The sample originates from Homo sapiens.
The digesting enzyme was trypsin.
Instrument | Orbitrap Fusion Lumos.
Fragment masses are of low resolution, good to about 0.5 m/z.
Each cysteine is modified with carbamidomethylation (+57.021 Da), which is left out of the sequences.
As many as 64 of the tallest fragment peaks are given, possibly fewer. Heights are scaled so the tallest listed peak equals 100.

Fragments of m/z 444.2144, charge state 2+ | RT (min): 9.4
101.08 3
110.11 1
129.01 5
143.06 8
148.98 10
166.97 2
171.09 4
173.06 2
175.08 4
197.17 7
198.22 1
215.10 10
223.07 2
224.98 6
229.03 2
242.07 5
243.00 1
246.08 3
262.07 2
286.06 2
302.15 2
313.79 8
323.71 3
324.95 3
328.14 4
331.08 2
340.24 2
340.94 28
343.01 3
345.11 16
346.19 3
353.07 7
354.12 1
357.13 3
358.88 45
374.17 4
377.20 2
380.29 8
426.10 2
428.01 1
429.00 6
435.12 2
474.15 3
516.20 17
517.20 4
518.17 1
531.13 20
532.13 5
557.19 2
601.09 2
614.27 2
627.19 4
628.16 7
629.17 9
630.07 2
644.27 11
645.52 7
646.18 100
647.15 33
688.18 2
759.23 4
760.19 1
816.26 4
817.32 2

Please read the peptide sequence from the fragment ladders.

The precursor m/z of 444.2144 at charge 2+ translates to a neutral mass of 886.414 Da.

Take water plus a proton (19.018) as the start and read the y series from the C-terminus:
y1 175.08: +156.06 = R
y2 246.08: +71.00 = A
y3 358.88: +112.80 = L/I
y4 474.15: +115.27 = D
y5 531.13: +56.98 = G
y6 646.18: +115.05 = D
Mass difference, last y ion to MH+: 241.24 = possibly K/Q + L/I

b series, N-terminal end first, starting from the mass of a proton (1.007):
b? 242.07: +241.06 = possibly K/Q + L/I
b? 357.13: +115.06 = D

Partial sequence: <gap 241.06>DGDLAR. I and L are not distinguished.

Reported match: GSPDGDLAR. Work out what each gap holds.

241.06 Da is GSP, whose residues add up to 241.106.
Total: 886.414 Da calculated, 886.414 Da from the precursor.

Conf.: 99%
Matched peaks:
  175.08 y1
  242.07 b3
  246.08 y2
  323.71 y6++
  340.94 y3-H2O
  357.13 b4
  358.88 y3
  474.15 y4
  531.13 y5
  532.13 y5 13C
  628.16 y6-H2O
  629.17 y6-NH3
  630.07 y6-NH3 13C
  646.18 y6
  647.15 y6 13C